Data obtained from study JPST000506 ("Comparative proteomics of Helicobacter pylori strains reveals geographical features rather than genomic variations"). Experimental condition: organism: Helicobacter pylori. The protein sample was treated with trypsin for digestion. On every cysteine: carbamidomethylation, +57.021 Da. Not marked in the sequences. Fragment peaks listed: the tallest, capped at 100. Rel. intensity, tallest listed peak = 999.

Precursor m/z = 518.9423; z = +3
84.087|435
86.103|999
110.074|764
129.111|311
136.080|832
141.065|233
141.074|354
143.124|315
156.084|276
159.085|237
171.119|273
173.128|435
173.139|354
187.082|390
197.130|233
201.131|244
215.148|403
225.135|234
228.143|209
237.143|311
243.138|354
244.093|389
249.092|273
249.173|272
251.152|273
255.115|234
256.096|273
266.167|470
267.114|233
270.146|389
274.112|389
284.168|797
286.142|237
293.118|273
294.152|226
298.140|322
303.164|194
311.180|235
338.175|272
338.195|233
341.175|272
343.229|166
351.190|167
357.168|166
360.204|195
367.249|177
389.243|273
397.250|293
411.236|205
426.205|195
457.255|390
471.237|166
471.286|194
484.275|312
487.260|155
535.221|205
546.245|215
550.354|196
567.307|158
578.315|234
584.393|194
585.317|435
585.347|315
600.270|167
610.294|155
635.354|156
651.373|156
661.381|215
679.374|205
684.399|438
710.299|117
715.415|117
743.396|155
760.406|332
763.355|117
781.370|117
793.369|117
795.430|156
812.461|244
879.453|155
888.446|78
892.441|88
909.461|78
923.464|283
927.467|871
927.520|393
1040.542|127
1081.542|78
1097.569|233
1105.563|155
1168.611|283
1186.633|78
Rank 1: ADSLAGIDQVTSLHK - 99%
Molecular formula: C66H111N19O24
Mass error: +0.1 ppm
Share of listed intensity explained: 25%
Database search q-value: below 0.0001
Protein: Chemotaxis protein CheV1 (cheV1, O24864)
Position in protein: 2-16
Organism: Helicobacter pylori
Precursor neutral mass: 1553.805 Da
Stretches of unproven order: A1-S3, H14-K15
Labelled peaks:
284.168: y2
397.250: y3
484.275: y4
585.347: y5
684.399: y6
812.461: y7
927.467: y8
1040.542: y9
1097.569: y10
1168.611: y11
274.112: b3
567.307: y5-H2O
795.430: y7-NH3
909.461: y8-H2O
256.096: b3-H2O
610.294: b7-H2O
338.175: int(SLH)
357.168: int(IDQ)
110.074: immonium H